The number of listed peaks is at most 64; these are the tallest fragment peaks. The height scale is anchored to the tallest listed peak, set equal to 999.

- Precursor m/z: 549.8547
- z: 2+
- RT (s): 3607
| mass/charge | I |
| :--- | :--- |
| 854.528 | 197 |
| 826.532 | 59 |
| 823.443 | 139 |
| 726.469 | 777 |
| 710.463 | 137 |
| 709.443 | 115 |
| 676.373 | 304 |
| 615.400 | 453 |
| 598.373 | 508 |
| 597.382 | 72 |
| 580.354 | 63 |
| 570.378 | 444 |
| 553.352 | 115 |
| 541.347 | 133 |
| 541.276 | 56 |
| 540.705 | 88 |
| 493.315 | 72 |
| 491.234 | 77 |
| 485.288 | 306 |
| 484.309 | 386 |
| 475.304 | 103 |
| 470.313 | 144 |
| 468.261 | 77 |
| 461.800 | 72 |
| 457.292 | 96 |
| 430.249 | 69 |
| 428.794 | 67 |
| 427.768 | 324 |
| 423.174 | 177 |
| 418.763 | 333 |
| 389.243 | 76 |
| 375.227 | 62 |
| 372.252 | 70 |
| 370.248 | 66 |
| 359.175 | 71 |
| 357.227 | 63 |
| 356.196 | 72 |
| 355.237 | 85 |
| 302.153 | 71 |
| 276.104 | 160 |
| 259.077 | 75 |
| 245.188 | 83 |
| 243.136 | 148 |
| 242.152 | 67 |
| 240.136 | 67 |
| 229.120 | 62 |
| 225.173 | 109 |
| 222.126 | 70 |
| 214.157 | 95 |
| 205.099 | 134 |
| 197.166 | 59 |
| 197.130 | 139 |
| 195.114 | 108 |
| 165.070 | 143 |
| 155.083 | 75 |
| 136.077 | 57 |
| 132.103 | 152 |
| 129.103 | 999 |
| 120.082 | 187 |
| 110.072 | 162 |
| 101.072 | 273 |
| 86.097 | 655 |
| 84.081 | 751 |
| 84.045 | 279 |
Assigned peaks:
  132.10 y_1
  245.19 y_2
  357.23 b_3
  485.29 b_4
  598.37 b_5
  726.47 b_6
  854.53 b_7
  427.77 b_7²⁺
  484.31 b_8²⁺
  355.24 y_3-H2O
  468.26 b_4-NH3
  709.44 b_6-NH3
  418.76 b_7-H2O²⁺
  475.30 b_8-H2O²⁺
  457.29 a_4
  570.38 a_5
  826.53 a_7
  541.35 p-NH3²⁺
  370.25 int QLK
  84.05 imm Q-NH3
  84.08 imm K-NH3
  86.10 imm L/I
  101.07 imm Q
Best hit: RLSQLKQLL, probability 99%
Error: +2.5 ppm; Matched intensity: 54%; Backbone bonds with an ion: 6 of 8; Protein: Coiled-coil domain-containing protein 124 (CCDC124, Q96CT7); Location: 192-200; Organism: Homo sapiens; Observed mass: 1097.695 Da

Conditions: Species of origin: Homo sapiens. Sample conditions: run type: fraction series; strain: SK-N-MC expressing HLA-A*02:01; material: cells; health: Ewing sarcoma; treatment: interferon gamma; dose: 100 IU/mL; time: 24 h; extract: HLA class I peptides (bb7.2 immunoprecipitation); fraction: 4. The samples were not digested with a protease. Fragment spectra were generated by HCD and measured on Orbitrap Fusion.